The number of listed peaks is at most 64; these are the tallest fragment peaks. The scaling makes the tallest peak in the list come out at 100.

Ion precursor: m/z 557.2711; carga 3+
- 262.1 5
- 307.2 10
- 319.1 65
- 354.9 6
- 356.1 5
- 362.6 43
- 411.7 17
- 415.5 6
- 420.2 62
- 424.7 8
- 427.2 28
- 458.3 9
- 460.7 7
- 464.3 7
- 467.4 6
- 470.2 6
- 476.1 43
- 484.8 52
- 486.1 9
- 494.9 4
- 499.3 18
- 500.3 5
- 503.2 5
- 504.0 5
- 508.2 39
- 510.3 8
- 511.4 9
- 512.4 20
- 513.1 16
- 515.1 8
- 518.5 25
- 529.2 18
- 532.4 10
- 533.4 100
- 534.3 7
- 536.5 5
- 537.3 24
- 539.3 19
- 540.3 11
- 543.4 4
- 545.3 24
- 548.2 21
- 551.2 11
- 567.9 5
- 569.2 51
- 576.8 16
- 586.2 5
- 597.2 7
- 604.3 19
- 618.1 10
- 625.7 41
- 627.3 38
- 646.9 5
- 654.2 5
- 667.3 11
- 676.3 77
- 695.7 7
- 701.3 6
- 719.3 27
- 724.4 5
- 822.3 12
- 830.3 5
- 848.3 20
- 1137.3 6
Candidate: (+229.16)-S(+79.97)LSPQEDALTGSR [possible] or (+229.16)-SLS(+79.97)PQEDALTGSR [possible]
Positional isomers that this scan does not fully resolve.
Precursor neutral mass: 1668.791 Da
Interpreted peaks under the best match: y2 (262.1), y3 (319.1), y4 (420.2), y5 (533.4), y6 (604.3), y7 (719.3), y8 (848.3), y8++ (424.7), y10++ (537.3), b2 (510.3), b3 (597.2), b5 (822.3), b5++ (411.7), b6++ (476.1), b8 (1137.3), b9++ (625.7), y7-H2O (701.3), y8-H2O (830.3), b3-H3PO4 (499.3), b5-H3PO4 (724.4), b6-H3PO4++ (427.2), b6-H2O++ (467.4), b7-H3PO4++ (484.8), b9-H3PO4++ (576.8), b10-H3PO4++ (627.3), b10-H2O++ (667.3), b8++ or a3 (569.2), b10++ or b4-H2O (676.3), precursor-H2O+++ (551.2), b3-H3PO4 13C (500.3), y5 13C (534.3)

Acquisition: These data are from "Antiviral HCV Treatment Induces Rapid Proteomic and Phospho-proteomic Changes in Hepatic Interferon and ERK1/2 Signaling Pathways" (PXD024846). The material is from Homo sapiens. The sample: material: liver biopsy; clinical group: chronic hepatitis C virus infection; treatment: before and after direct-acting antiviral therapy mixed in TMT plex. For these measurements the instrument was Orbitrap Fusion. Fragment m/z values are accurate only to about 0.5.